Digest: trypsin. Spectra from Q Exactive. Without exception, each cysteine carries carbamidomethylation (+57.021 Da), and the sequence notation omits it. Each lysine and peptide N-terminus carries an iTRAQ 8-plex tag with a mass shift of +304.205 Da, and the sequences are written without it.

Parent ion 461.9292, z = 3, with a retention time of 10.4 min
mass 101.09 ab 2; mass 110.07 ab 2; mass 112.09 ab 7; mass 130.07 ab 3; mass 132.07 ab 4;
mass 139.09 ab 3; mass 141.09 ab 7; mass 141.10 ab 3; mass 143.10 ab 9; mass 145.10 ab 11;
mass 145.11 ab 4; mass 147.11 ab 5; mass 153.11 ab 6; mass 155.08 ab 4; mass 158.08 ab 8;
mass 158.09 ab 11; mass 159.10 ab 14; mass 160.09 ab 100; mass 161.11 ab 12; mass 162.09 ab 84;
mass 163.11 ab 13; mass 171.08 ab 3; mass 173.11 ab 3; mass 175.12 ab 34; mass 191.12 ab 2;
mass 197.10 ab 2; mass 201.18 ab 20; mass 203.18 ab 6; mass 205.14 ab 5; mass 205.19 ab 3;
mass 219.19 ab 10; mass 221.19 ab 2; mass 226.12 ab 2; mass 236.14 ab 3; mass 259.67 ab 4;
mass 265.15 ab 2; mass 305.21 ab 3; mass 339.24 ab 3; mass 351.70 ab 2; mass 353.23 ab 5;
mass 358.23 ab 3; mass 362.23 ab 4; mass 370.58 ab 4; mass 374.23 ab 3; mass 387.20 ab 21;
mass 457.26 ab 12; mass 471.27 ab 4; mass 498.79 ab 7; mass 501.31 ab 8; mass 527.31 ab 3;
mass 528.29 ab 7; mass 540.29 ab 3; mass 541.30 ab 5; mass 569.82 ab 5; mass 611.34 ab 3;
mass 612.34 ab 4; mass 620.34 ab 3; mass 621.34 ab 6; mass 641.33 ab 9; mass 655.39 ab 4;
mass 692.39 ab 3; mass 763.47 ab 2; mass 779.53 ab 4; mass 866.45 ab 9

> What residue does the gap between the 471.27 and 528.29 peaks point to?
The peaks are 57.02 apart, matching glycine (G) with residue mass 57.02.

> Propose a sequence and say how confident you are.
#1 GRPGAP[+15.9949]GPAGAR - good

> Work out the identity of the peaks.
y(1) 175.12, y(5) 471.27, y(5)^2 236.14, y(6) 528.29, y(7) 641.33, y(10) 866.45, b(1) 362.23, b(2)^2 259.67, b(7)^2 457.26, b(9)^2 541.30, b(10)^2 569.82, y(1)-17 158.09, b(2)-17 501.31, b(4)-17 655.39, PGA internal 226.12, immonium R-17 112.09, tag ion 305.21